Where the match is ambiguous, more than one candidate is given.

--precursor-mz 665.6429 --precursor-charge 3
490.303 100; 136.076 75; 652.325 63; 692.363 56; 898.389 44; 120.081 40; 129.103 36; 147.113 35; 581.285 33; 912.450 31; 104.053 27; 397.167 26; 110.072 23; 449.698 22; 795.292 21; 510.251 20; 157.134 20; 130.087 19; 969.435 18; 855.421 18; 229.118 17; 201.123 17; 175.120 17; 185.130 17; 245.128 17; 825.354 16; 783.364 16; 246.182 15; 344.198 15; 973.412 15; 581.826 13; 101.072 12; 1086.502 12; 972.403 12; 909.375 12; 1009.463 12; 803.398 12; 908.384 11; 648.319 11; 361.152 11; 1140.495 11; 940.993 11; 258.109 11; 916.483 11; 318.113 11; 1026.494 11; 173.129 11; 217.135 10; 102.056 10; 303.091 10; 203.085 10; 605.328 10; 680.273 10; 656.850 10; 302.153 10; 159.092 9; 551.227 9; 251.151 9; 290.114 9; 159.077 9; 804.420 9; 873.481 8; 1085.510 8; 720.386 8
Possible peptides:
1. C[Carbamidomethyl]VHLAAMDANGYSDPFVK	99%
Mass error: +2.1 ppm
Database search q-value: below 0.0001
Protein match: Rabphilin-3A (RPH3A, Q9Y2J0)
Observed mass: 1993.907 Da
Peak assignments:
104.05	imm M
110.07	imm H
120.08	imm F
129.10	y1-H2O
130.09	y1-NH3
136.08	imm Y
147.11	y1
157.13	LA-CO internal
185.13	LA internal
203.09	AM internal
217.14	PF-CO internal
245.13	PF internal
246.18	y2
251.15	HL internal
318.11	AMD internal
344.20	PFV internal
397.17	b3
449.70	b8^2
490.30	y4
510.25	b4
581.29	b5
605.33	y5
652.33	b6
692.36	y6
783.36	b7
855.42	y7
898.39	b8
912.45	y8
969.44	b9
1009.46	y9-NH3
1026.49	y9
1140.50	b11

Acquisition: The sample was sourced from Homo sapiens. Sample conditions: material: brain tissue; clinical group: idiopathic Parkinson's disease. The proteins were cleaved with trypsin. MS instrument: Q Exactive HF | fragmentation: HCD.